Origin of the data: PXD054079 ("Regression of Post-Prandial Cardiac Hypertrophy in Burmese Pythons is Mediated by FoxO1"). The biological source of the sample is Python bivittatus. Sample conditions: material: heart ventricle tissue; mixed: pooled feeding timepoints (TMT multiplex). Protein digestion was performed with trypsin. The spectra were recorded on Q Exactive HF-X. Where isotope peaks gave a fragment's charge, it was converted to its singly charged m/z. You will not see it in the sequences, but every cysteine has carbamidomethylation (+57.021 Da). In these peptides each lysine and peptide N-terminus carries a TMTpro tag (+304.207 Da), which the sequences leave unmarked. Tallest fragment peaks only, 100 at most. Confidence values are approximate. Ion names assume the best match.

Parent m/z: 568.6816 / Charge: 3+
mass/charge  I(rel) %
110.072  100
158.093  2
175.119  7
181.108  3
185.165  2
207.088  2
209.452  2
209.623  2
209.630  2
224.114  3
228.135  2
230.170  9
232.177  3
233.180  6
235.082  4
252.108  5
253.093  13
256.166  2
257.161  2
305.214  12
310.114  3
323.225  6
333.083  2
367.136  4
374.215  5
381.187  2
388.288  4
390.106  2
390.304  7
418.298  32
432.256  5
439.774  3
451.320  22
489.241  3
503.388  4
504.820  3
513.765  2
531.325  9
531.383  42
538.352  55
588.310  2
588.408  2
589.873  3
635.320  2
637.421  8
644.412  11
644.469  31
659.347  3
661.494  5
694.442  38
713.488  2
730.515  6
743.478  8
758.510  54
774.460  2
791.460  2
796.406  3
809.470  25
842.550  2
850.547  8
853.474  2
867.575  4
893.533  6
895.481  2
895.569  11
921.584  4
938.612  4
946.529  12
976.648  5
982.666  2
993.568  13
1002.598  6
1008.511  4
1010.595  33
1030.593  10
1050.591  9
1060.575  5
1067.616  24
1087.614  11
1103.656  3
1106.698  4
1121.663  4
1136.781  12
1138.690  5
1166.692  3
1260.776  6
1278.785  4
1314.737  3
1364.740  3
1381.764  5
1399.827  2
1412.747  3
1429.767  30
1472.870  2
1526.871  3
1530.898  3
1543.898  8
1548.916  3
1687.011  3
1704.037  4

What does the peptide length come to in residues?
10 residues long.

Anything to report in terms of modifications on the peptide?
No modification to report.

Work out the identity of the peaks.
y1 +K	451.32
y2 +S	538.35
y3 +V	637.42
y4 +G	694.44
y5 +D	809.47
y6 +H	946.53
y7 +N	1060.58
b1 +L	418.30
b2 +L	531.38
b3 +L	644.47
b4 +N	758.51
b5 +H	895.57
b6 +D	1010.60
b7 +G	1067.62
b8 +V	1166.69
y5-H2O	791.46
b5-NH3++	439.77
b6-NH3	993.57
b7-NH3	1050.59
a1	390.30
a2	503.39
a4	730.52
a5	867.58
a8	1138.69
precursor	1704.04
int. NH-CO	224.11
int. LN	228.14
int. NH	252.11
int. HD	253.09
int. HDG	310.11
int. NHD	367.14
imm H	110.07
intact tag	305.21

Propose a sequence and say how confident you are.
LLLNHDGVSK
Reliability: near certain, 99%
Competing matches: none

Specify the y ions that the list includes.
y1, y2, y3, y4, y5, y6 and y7.

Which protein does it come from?
Plakophilin-2 (PKP2, A0A9F2NCH8), residues 754 to 763.

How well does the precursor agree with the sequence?
Using the theoretical m/z of 568.6815, one obtains an error of +0.2 ppm.

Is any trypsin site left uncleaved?
It has none.